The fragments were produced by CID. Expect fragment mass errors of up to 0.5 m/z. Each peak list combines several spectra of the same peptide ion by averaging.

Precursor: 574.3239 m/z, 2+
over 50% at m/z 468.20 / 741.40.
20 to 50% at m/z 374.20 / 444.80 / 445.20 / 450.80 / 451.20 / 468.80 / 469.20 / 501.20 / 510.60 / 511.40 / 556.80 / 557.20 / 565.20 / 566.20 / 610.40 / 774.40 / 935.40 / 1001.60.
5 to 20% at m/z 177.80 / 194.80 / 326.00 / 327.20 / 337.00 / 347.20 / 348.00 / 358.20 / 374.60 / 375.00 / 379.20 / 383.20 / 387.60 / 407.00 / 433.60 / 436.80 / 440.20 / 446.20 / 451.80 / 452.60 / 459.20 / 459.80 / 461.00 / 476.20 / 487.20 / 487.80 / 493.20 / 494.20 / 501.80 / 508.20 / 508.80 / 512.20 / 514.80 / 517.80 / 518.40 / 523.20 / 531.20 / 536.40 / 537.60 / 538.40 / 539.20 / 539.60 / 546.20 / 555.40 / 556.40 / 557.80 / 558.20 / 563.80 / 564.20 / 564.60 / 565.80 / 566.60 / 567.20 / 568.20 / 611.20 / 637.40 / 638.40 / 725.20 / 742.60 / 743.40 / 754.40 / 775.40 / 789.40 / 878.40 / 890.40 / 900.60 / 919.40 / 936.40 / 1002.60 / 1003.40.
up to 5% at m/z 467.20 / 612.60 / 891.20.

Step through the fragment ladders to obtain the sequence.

With m/z 574.3239 and charge 2+, the precursor has a neutral mass of 1146.633 Da.

y ions, from the C-terminus, starting at water plus a proton (19.018):
y 374.20: +355.18 = unidentified residues
y 511.40: +137.20 = H
y 610.40: +99.00 = V
y 741.40: +131.00 = M
y 878.40: +137.00 = H
y 935.40: +57.00 = G
Between the last y ion and the whole peptide (MH+): 212.24 = perhaps D + P, or L/I + V (order unknown)

b series, reading in from the N-terminus, initial value a proton (1.007):
b 538.40: +537.39 = unidentified residues
b 637.40: +99.00 = V
b 774.40: +137.00 = H
b 1001.60: +227.20 = perhaps A + R, or K/Q + V, or L/I + N (order unknown)
Gap from the last b ion to MH+ - H2O: 128.03 = K/Q

Result: (212.24 Da)GHMVH(227.20 Da)(K/Q), incomplete where a mass is shown.

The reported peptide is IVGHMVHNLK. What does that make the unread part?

Gap 212.24 -> IV (212.152)
Gap 227.20 -> NL (227.127)
The peptide's calculated mass is 1146.633 Da.

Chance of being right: 99%
Annotated peaks: 374.20 y3, 468.20 y8 2+, 511.40 y4, 517.80 y9 2+, 538.40 b5, 610.40 y5, 637.40 b6, 741.40 y6, 742.60 y6 isotope, 774.40 b7, 775.40 b7 isotope, 878.40 y7, 935.40 y8, 1001.60 b9, 1002.60 b9 isotope